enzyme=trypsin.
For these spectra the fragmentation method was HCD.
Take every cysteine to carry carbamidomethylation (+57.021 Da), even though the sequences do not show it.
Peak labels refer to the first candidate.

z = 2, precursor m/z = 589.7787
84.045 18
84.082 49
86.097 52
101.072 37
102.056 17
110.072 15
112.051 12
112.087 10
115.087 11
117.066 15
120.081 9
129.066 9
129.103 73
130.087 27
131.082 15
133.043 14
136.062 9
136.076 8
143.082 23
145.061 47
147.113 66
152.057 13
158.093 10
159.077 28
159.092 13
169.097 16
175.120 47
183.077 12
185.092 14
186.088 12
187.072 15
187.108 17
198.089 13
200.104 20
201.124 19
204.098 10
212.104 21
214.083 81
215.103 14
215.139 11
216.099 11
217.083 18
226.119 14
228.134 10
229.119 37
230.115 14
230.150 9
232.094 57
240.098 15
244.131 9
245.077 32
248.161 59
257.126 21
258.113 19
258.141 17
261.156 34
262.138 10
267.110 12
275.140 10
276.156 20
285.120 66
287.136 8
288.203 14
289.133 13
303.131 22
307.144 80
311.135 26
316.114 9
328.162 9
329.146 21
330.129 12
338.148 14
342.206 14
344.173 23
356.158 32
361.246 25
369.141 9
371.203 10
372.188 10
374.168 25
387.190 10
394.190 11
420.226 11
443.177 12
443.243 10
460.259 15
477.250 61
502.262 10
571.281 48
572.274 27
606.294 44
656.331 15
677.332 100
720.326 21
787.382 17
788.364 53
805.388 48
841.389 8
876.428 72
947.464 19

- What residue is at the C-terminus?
  Lysine, K.

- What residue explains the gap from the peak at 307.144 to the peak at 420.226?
  The interval measures 113.082 and matches leucine or isoleucine (L/I), residue mass 113.084.

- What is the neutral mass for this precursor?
  The neutral mass is 1177.543 Da, from (m/z − 1.00728) × 2.

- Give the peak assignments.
  y1 at 147.11; y2 at 307.14; y3 at 420.23; y4 at 477.25; y5 at 606.29; y6 at 677.33; y7 at 805.39; y8 at 876.43; y9 at 947.46; b2 at 145.06; b3 at 232.09; b4 at 303.13; b5 at 374.17; y1-H2O at 129.10; y1-NH3 at 130.09; y2-H2O at 289.13; y7-H2O at 787.38; y7-NH3 at 788.36; y7-H2O++ at 394.19; b3-H2O at 214.08; b4-H2O at 285.12; b5-H2O at 356.16; a2 at 117.07; a3 at 204.10; int. AA-CO at 115.09; int. SA-CO at 131.08; int. AA at 143.08; int. SA at 159.08; int. EG at 187.07; int. GSA-H2O at 198.09; int. AQ at 200.10; int. SAA-H2O at 212.10; int. GSA at 216.10; int. SAA at 230.12; int. GSAA at 287.14; int. QAE-H2O at 311.14; int. QAE at 329.15; imm E-H2O at 84.05; imm K-NH3 at 84.08; imm L/I at 86.10; imm Q at 101.07; imm E at 102.06; imm C(cam) at 133.04

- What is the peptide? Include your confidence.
  SGSAAQAEGLCK
Certainty: 99%

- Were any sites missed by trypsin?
  No, none.